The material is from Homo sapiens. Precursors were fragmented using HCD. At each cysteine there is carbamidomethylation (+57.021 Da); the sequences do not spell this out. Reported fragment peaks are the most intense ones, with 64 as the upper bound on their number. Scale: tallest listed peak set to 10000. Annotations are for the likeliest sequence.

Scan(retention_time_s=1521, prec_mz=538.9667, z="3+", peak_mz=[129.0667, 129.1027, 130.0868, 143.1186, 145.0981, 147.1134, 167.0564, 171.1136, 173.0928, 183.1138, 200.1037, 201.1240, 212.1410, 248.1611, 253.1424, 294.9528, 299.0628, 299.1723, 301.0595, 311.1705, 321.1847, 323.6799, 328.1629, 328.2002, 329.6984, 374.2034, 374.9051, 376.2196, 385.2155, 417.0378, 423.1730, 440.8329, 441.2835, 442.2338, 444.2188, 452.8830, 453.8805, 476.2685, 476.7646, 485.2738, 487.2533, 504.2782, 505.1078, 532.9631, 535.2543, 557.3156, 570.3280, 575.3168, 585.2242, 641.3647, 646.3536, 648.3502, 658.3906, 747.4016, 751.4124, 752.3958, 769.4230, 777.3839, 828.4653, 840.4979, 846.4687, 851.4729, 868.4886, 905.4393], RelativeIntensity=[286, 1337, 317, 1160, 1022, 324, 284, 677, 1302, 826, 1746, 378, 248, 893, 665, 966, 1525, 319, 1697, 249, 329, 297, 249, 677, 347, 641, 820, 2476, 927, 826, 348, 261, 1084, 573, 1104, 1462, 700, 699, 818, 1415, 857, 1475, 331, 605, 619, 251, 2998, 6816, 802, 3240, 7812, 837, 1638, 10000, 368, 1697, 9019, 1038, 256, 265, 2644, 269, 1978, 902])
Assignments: y(8) = 747.4016, b(7) = 769.4230, y(7) = 646.3536, y(6) = 575.3168, b(6) = 641.3647, b(5) = 570.3280, y(9) = 846.4687, y(4) = 376.2196, b(8) = 868.4886, internal AQ = 200.1037, b(7)-17 = 752.3958, y(5) = 504.2782, b(9)^2+ = 485.2738, y(1)-18 = 129.1027, internal TA = 173.0928, b(4) = 441.2835, internal TA-28 = 145.0981, b(7)^2+ = 385.2155, y(2) = 248.1611, y(5)-17 = 487.2533, b(2)-17 = 183.1138, b(9)-17^2+ = 476.7646, b(9)-18^2+ = 476.2685, b(3) = 328.2002, y(8)^2+ = 374.2034, parent-18^3+ = 532.9631, internal AQLE = 442.2338, internal VT = 201.1240, b(7)-18 = 751.4124, b(6)^2+ = 321.1847, y(1) = 147.1134, internal AQV = 299.1723, y(1)-17 = 130.0868, y(7)^2+ = 323.6799, internal GA = 129.0667, b(8)-17 = 851.4729, a(8) = 840.4979, y(9)-18 = 828.4653, internal AAQG = 328.1629, b(3)-17 = 311.1705, b(4)-18^2+ = 212.1410
Top hit: KAQLEAQVTAAQGATK [0.99]
Modified residues: none
Elemental formula: C68H119N21O24
Calculated mass: 1613.8737 Da
Backbone bonds with an ion: 12 of 15
Source protein: Protein FAM9A (FAM9A, Q8IZU1)
Organism: Homo sapiens
Measured neutral mass: 1613.878 Da
Residues whose order the peaks leave open: K1-Q3, G13-A14